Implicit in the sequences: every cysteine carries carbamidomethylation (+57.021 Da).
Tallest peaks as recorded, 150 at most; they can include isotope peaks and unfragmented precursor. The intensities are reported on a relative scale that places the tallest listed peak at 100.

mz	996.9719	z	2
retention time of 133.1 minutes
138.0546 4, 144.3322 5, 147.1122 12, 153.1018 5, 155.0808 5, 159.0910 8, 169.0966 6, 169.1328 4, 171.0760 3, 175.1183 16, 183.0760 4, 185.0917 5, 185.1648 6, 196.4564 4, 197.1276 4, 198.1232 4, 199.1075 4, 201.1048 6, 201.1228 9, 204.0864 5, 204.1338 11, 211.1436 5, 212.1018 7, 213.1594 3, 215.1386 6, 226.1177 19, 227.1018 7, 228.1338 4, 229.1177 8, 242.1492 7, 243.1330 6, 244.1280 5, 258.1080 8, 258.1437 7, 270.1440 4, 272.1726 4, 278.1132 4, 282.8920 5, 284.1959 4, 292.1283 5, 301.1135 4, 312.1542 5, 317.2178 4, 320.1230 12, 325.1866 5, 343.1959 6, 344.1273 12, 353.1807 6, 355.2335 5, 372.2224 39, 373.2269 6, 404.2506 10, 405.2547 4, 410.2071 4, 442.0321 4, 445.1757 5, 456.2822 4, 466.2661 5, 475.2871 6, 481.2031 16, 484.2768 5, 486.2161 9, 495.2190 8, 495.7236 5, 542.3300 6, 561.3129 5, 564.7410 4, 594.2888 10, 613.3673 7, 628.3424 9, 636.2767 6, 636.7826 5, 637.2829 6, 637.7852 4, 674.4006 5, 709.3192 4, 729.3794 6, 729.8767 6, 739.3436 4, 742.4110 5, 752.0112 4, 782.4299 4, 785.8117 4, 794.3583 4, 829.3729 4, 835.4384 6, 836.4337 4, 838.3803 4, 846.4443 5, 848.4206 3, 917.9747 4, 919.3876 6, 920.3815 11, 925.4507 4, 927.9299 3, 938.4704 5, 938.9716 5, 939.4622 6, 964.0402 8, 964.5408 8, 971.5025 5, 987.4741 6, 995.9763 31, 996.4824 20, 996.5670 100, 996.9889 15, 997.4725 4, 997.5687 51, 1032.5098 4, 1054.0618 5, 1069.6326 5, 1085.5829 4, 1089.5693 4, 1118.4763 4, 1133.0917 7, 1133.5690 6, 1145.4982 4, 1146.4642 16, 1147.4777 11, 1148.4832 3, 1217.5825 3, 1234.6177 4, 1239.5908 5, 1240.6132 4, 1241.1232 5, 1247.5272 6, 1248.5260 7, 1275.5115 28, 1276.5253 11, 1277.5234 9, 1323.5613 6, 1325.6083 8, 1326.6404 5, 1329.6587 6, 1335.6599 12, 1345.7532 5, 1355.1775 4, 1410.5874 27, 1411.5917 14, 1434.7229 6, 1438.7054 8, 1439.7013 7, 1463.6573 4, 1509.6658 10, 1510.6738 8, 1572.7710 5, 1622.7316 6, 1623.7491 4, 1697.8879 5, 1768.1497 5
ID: EAGLLVSCSDDGDISIWR [0.99]
Molecular formula: C84H133N23O31S
Error: +1.7 ppm
Share of listed intensity explained: 12%
Bonds covered: 9 of 17
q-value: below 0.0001
Source protein: Probable cytosolic iron-sulfur protein assembly protein CIAO1 (CIAO1, A0A671XZ00)
Observed mass: 1991.929 Da
Annotation: 175.1183 y1+, 561.3129 y4+, 674.4006 y5+, 846.4443 y7+, 1323.5613 y11+, 1410.5874 y12+, 1509.6658 y13+, 1622.7316 y14+, 258.1080 b3+, 484.2768 b5+, 183.0760 b2-H2O+, 353.1807 b4-H2O+, 466.2661 b5-H2O+, 456.2822 a5+, 159.0910 immonium W, 1411.5917 y12+ iso1, 1510.6738 y13+ iso1

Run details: This one is from Sparus aurata. Experimental condition: material: skin mucus; treatment: hypoxia. Digestion of the proteins employed trypsin. Mass spectrometer: Q Exactive.